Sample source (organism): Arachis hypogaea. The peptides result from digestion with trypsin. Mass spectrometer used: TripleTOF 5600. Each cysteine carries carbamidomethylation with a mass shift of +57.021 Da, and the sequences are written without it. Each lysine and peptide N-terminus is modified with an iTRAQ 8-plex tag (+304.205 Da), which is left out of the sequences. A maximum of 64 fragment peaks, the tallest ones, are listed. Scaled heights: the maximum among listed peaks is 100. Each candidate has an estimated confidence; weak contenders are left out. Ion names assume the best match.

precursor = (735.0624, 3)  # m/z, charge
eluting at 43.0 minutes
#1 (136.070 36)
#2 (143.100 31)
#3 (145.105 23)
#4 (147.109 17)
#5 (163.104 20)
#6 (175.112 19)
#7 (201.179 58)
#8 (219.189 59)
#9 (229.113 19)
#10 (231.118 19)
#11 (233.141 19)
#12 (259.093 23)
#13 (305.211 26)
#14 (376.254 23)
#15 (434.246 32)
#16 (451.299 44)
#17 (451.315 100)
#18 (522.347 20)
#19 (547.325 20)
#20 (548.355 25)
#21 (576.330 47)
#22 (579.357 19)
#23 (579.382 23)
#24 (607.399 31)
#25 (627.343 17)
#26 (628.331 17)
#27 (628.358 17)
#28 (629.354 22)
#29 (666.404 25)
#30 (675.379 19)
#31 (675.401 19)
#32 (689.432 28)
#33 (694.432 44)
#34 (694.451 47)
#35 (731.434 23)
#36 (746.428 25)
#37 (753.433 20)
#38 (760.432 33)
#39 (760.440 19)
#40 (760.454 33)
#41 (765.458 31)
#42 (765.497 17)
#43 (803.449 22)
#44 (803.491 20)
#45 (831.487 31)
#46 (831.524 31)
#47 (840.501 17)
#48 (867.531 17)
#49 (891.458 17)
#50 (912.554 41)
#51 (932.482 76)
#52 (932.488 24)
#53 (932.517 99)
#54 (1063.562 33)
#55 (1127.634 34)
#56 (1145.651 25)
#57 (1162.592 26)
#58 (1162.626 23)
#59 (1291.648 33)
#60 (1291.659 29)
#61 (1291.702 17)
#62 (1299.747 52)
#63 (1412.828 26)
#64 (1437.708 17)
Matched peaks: 451.315 (y(1) +K), 522.347 (y(2) +A), 579.382 (y(3) +G), 666.404 (y(4) +S), 753.433 (y(5) +S), 376.254 (b(1) +A), 576.330 (b(3) +EA), 760.454 (b(5) +LA), 831.487 (b(6) +A), 1145.651 (b(9) +LNS), 1127.634 (b(9)-H2O), 803.491 (a(6)), 305.211 (cleaved tag)
ID: AEALAALNSAFSSSGAK
Probability correct: 98%
Modifications: only the fixed ones
Monoisotopic mass: 2202.2106 Da
Bonds covered: 10 of 16
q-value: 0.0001
Neutral mass: 2202.165 Da